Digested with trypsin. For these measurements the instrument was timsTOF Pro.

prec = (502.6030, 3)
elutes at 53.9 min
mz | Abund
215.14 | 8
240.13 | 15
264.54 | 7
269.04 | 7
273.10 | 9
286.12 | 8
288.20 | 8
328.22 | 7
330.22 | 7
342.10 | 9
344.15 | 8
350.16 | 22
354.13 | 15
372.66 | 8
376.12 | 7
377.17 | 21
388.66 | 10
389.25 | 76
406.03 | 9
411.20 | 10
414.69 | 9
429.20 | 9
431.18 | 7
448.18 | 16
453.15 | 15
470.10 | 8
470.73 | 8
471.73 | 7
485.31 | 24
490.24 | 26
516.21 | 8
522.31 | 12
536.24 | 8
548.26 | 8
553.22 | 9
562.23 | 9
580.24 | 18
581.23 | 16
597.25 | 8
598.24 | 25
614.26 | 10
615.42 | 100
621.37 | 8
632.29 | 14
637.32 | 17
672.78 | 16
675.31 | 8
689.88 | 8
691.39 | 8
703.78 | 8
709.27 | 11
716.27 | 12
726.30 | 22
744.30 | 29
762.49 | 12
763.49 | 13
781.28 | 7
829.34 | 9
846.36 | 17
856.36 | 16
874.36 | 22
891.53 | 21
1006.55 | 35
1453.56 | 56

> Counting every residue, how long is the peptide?
The peptide has 12 residues.

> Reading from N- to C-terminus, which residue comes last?
Arginine (R).

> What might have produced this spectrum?
* QNEKDEFLITLR, confident, 99%

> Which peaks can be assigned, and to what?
[(288.20, "y(2)"), (389.25, "y(3)"), (615.42, "y(5)"), (762.49, "y(6)"), (891.53, "y(7)"), (1006.55, "y(8)"), (744.30, "b(6)"), (372.66, "b(6)++"), (485.31, "y(4)-NH3"), (597.25, "b(5)-H2O"), (598.24, "b(5)-NH3"), (726.30, "b(6)-H2O"), (874.36, "b(7)-NH3"), (344.15, "a(3)"), (328.22, "int(LIT)")]